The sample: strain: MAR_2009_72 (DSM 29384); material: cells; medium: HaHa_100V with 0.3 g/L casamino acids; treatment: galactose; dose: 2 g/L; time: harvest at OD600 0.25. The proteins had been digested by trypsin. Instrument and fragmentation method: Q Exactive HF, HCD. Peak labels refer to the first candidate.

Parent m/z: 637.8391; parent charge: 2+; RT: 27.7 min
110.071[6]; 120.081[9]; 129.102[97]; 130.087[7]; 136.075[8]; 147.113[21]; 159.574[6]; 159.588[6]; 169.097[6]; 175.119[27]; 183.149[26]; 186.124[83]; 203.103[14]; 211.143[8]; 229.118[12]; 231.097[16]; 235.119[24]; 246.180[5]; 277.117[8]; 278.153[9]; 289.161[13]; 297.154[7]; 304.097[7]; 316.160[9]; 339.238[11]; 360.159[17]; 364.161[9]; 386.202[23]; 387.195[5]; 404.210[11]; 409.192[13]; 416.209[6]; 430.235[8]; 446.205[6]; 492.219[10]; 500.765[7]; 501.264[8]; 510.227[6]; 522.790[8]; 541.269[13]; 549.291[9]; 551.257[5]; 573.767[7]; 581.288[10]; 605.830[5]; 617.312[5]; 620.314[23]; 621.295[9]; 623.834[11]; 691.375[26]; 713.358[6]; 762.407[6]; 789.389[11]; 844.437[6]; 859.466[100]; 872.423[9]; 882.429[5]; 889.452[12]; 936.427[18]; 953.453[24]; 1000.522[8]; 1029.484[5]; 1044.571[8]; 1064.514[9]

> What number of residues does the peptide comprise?
Residue count: 12.

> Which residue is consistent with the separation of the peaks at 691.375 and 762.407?
The match is alanine (A): gap 71.032, residue mass 71.037.

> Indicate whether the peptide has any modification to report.
No modification to report.

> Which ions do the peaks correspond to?
y1 +K	147.113
y2 +V	246.180
y6	691.375
y7 +A	762.407
y8 +P	859.466
y8++	430.235
y10 +GK	1044.571
y10++	522.790
b2 +TE	231.097
b4 +GK	416.209
b9	882.429
b10 +F	1029.484
y1-H2O	129.102
y1-NH3	130.087
a2	203.103
internal PNSF	446.205
imm F	120.081

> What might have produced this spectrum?
* TEGKPAPNSFVK | 0.99

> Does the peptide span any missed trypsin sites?
Missed sites: 0.

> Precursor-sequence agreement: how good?
The deviation from the calculated m/z of 637.8406 is -2.4 ppm.